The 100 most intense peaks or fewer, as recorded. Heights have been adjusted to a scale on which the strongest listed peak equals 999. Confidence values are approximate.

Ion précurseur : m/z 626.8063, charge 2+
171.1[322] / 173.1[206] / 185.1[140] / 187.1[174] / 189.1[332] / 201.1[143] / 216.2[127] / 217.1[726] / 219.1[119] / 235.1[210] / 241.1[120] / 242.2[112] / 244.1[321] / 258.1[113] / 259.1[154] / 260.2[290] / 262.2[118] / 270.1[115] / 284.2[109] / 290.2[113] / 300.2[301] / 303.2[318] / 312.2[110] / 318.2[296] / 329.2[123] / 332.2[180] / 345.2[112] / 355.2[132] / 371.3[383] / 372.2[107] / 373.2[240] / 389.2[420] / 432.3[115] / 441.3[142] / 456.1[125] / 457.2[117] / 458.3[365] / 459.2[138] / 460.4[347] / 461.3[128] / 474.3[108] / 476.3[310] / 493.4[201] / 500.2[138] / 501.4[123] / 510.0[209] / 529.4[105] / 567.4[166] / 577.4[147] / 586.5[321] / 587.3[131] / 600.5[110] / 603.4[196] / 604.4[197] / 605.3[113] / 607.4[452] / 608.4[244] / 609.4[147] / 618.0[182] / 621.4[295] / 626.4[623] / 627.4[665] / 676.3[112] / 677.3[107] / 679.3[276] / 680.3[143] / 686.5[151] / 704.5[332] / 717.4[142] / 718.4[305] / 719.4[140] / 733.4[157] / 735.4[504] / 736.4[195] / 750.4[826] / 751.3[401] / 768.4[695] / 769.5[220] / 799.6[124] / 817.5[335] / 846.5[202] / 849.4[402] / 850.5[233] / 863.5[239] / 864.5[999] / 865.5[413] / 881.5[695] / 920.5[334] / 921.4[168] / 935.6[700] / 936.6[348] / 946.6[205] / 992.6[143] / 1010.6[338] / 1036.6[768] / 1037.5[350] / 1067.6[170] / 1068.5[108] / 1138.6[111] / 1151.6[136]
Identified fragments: 189.1 = a2, 217.1 = b2, 260.2 = y2, 290.2 = a3, 300.2 = b3-H2O, 318.2 = b3, 371.3 = b4-H2O, 389.2 = b4 or y3, 460.4 = y4, 461.3 = y4 13C, 500.2 = b5-H2O, 607.4 = y5, 618.0 = precursor-H2O++, 717.4 = y6-H2O, 735.4 = y6, 736.4 = y6 13C, 846.5 = y7-H2O or b8-H2O, 864.5 = y7, 865.5 = y7 13C, 935.6 = y8, 936.6 = y8 13C, 1036.6 = y9, 1037.5 = y9 13C, 1151.6 = y10
Suggested sequence: TDTAEQFAEIK
Reliability: 99%
Modifications: none
Theoretical neutral mass: 1251.5983 Da
Explained intensity: 35%
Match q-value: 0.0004
Precursor neutral mass: 1251.598 Da

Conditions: Recorded for this sample: organism: enrichment culture (Acetobacterium wieringae and Comamonas sp.); material: cells; medium: H2/bicarbonate minimal medium; treatment: isoprene; time: 10 days. The digestion used trypsin. Which instrument and fragmentation? Orbitrap Fusion Lumos and HCD. Fragment tolerance: 0.5 m/z.